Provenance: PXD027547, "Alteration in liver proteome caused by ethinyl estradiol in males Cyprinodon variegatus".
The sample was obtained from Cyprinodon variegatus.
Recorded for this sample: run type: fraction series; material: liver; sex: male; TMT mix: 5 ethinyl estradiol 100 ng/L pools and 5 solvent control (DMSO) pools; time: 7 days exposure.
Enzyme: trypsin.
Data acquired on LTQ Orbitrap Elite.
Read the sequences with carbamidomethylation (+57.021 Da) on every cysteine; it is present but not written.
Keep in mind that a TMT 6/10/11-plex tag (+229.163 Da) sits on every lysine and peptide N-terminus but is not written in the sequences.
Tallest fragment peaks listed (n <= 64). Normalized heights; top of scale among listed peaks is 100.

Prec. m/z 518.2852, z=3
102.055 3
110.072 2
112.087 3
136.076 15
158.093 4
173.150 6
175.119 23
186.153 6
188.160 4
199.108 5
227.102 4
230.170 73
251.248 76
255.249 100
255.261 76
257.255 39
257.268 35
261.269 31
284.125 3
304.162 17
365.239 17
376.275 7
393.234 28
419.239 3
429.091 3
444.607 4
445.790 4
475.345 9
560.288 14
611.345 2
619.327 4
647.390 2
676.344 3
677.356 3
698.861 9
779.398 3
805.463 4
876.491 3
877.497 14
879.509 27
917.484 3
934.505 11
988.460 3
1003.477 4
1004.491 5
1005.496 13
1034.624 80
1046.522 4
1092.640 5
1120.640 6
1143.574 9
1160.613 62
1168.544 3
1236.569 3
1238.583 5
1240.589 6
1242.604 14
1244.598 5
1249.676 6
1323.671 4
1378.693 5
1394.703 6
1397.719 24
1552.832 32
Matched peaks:
y1+: 175.119
y2+: 304.162
y5+: 877.497
y6+: 934.505
y8+: 1160.613
b1+: 393.234
b3+: 619.327
b4+: 676.344
b6+: 1120.640
b7+: 1249.676
y1-NH3+: 158.093
y6-NH3+: 917.484
y7-NH3+: 1046.522
y8-NH3+: 1143.574
a1+: 365.239
a6+: 1092.640
precursor+: 1552.832
internal PEG: 284.125
imm(E): 102.055
imm(R-NH3): 112.087
imm(Y): 136.076
whole tag: 230.170
Interpretation: YPEGSKEER, secure, 99%
Modified residues: only the fixed ones
Chemical formula: C62[13C]8H111N15[15N]2O22
Theoretical neutral mass: 1551.8299 Da
Mass error: +2.5 ppm
Share of listed intensity explained: 34%
Bonds covered: 6 of 8
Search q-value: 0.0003
Measured neutral mass: 1551.834 Da
Residues the ladder does not order: P2-E3, S5-K6